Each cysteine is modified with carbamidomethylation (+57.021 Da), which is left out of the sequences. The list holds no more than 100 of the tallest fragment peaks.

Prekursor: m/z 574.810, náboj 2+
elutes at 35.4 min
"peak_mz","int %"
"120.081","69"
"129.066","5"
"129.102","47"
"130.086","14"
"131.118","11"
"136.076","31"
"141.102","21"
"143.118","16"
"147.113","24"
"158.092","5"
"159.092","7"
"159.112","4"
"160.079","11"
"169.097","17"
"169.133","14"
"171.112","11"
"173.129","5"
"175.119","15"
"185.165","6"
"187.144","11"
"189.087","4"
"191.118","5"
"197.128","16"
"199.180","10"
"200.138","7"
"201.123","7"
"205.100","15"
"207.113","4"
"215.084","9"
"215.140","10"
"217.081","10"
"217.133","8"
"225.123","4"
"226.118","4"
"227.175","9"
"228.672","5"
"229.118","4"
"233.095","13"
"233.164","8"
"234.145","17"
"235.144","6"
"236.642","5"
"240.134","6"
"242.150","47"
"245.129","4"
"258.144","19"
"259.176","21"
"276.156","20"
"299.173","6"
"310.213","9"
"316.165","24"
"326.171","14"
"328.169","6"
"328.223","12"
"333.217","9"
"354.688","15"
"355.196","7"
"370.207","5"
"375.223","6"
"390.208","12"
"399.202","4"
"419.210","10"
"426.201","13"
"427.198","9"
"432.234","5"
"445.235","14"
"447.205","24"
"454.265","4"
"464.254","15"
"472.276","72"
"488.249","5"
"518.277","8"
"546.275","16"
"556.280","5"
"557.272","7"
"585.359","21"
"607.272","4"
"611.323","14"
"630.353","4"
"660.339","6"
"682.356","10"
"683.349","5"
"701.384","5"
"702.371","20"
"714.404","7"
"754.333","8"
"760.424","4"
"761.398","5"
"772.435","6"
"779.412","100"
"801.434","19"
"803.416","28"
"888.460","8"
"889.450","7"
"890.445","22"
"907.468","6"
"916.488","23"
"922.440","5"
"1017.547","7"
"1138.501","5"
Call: AGLQPAFMVSK, 0.99
Molecular formula: C52H85N13O14S
Theoretical neutral mass: 1147.6060 Da
Matched intensity: 38%
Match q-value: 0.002
Residues whose order the peaks leave open: A1-G2
Fragment ions:
* 120.081 = imm. F
* 129.066 = b2
* 129.102 = y1-H2O
* 130.086 = y1-NH3
* 147.113 = y1
* 234.145 = y2
* 242.150 = b3
* 299.173 = internal GLQ
* 316.165 = internal PAF
* 333.217 = y3
* 370.207 = b4
* 390.208 = y7++
* 445.235 = y8-H2O++
* 447.205 = internal PAFM
* 464.254 = y4
* 546.275 = internal PAFMV
* 611.323 = y5
* 682.356 = y6
* 761.398 = y7-H2O
* 779.412 = y7
* 890.445 = y8-NH3
* 907.468 = y8

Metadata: Digestion of the proteins employed trypsin. Instrument: Q Exactive HF; fragmentation: HCD.